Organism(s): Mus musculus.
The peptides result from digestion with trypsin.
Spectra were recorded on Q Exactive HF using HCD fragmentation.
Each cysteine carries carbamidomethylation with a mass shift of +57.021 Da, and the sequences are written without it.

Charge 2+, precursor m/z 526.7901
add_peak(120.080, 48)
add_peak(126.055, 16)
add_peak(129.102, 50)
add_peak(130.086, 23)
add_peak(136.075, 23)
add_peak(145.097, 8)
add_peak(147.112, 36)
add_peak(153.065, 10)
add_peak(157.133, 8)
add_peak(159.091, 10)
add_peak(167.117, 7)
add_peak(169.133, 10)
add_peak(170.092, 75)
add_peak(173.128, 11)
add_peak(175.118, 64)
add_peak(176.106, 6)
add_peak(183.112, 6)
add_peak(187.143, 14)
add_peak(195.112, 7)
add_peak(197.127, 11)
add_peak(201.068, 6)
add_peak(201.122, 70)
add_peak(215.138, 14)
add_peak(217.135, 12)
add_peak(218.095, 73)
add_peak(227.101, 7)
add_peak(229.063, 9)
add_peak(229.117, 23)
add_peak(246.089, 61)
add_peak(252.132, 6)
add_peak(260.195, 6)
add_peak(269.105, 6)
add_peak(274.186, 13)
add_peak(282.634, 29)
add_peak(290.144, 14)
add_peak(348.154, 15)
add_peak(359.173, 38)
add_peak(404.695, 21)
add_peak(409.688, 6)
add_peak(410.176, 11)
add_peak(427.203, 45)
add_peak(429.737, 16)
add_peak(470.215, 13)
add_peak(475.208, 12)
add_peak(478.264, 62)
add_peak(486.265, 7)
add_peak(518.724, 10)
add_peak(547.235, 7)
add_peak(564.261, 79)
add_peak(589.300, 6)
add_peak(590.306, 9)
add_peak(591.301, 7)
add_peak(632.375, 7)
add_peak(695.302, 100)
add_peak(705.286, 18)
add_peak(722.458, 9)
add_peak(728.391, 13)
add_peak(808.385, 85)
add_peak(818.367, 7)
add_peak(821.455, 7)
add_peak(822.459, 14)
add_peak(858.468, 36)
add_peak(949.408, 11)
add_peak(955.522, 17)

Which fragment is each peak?
- 147.112: y1 +K
- 260.195: y2 +L
- 632.375: y5 +VSW
- 858.468: y7 +PE
- 429.737: y7 2+
- 955.522: y8 +P
- 478.264: y8 2+
- 195.112: b2 +PP
- 129.102: y1-H2O
- 130.086: y1-NH3
- 589.300: b6-H2O
- 167.117: a2
- 159.091: imm W

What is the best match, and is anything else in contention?
1. PPPEVSWLK [very high, 98%]